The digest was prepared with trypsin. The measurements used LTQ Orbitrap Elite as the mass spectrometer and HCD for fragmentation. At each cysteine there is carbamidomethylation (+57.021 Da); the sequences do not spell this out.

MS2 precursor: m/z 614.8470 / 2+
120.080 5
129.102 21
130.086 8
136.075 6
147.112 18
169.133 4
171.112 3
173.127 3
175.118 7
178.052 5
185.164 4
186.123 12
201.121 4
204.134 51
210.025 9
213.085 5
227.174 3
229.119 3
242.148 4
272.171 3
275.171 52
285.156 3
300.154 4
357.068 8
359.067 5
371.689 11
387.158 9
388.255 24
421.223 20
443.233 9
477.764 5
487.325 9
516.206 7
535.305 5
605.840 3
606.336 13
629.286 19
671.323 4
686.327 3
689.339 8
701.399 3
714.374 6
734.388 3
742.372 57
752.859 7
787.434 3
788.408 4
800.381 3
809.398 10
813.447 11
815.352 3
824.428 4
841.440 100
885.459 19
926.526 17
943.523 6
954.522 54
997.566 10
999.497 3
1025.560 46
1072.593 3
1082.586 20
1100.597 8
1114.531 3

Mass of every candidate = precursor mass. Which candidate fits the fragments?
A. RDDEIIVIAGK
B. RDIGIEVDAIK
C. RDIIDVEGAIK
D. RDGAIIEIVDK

Option A.

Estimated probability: 0.99
Fragment ions: y1 = 147.112, y2 = 204.134, y3 = 275.171, y4 = 388.255, y5 = 487.325, y10 = 1072.593, b3 = 387.158, b4 = 516.206, b5 = 629.286, b6 = 742.372, b6(2+) = 371.689, b7 = 841.440, b7(2+) = 421.223, b8 = 954.522, b8(2+) = 477.764, b9 = 1025.560, b10 = 1082.586, y1-H2O = 129.102, y1-NH3 = 130.086, y2-H2O = 186.123, a6 = 714.374, a7 = 813.447, a8 = 926.526, a9 = 997.566, prec-H2O(2+) = 605.840, prec-NH3(2+) = 606.336, int. II = 227.174, int. IAG = 242.148